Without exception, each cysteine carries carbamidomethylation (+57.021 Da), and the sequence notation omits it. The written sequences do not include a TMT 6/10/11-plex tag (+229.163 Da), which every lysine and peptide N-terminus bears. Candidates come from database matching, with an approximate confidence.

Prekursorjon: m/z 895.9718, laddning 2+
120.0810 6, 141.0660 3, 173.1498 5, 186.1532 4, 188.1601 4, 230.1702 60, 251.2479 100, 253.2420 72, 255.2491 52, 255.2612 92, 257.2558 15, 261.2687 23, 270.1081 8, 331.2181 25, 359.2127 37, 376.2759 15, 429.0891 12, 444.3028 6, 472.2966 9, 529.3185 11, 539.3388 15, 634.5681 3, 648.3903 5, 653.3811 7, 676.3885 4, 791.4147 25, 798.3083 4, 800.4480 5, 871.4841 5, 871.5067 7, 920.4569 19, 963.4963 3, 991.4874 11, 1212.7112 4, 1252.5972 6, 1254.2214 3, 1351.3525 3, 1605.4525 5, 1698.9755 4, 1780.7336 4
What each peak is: 376.2759 -> y(1) +K, 539.3388 -> y(2) +Y, 653.3811 -> y(3) +N, 800.4480 -> y(4) +F, 871.4841 -> y(5) +A, 359.2127 -> b(1) +E, 472.2966 -> b(2) +L, 529.3185 -> b(3) +G, 676.3885 -> b(4) +F, 791.4147 -> b(5) +D, 920.4569 -> b(6) +E, 991.4874 -> b(7) +A, 1252.5972 -> b(9) +FN, 331.2181 -> a(1), 444.3028 -> a(2), 648.3903 -> a(4), 963.4963 -> a(7), 120.0810 -> imm(F), 230.1702 -> cleaved tag
Putative peptide: ELGFDEAFNYK
Certainty: 0.99
PTMs: only the fixed ones
Elemental formula: C78[13C]8H125N15[15N]2O24
Precursor error: -0.1 ppm
Share of listed intensity explained: 39%
Backbone bonds with an ion: 10 of 10
Observed mass: 1789.929 Da
Order not fixed by the main ion series: none

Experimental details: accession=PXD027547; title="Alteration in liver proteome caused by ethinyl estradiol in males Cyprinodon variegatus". Source organism: Cyprinodon variegatus. Sample details: run type: fraction series; material: liver; sex: male; TMT mix: 5 ethinyl estradiol 100 ng/L pools and 5 solvent control (DMSO) pools; time: 7 days exposure. Peptides were produced with trypsin as the protease. Note that the instrument was LTQ Orbitrap Elite.